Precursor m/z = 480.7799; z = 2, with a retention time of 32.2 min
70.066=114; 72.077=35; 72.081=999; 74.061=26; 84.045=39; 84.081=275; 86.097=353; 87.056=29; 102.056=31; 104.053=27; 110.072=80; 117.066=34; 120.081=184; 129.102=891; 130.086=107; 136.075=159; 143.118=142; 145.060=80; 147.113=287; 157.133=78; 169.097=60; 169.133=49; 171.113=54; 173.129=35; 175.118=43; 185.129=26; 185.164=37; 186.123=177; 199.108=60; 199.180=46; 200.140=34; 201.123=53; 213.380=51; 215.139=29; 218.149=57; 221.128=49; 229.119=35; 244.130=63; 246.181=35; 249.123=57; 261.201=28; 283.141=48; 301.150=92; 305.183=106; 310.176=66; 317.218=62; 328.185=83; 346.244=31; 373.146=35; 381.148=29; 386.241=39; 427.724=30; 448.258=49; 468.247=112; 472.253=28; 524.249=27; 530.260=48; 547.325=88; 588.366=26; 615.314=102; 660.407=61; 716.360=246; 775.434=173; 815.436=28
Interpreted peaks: y1 +K = 147.113 | y2 +V = 246.181 | y3 +A = 317.218 | y4 +M = 448.258 | y5 +V = 547.325 | y6 +I = 660.407 | y7 +D = 775.434 | b2 +GK = 186.123 | b3 +D = 301.150 | y1-H2O = 129.102 | y1-NH3 = 130.086 | b2-NH3 = 169.097 | b3-H2O = 283.141 | b4-NH3++ = 199.108 | AV-CO internal = 143.118 | AV internal = 171.113 | DI-CO internal = 201.123 | DI internal = 229.119 | KD internal = 244.130 | DIV internal = 328.185 | V immonium = 72.081 | K-NH3 immonium = 84.081 | L/I immonium = 86.097 | M immonium = 104.053
Top hit: GKDIVMAVK (confidence 0.99)
PTMs: none
Elemental formula: C42H77N11O12S
Calculated monoisotopic mass: 959.5474 Da
Error: -2.2 ppm
Residues whose order the peaks leave open: G1-K2

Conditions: The biological source of the sample is Maribacter sp. MAR_2009_72. Sample details: strain: MAR_2009_72 (DSM 29384); material: cells; medium: HaHa_100V with 0.3 g/L casamino acids; treatment: galactose; dose: 2 g/L; time: harvest at OD600 0.25. Protease used: trypsin. Acquisition details: instrument Q Exactive HF, fragmentation HCD.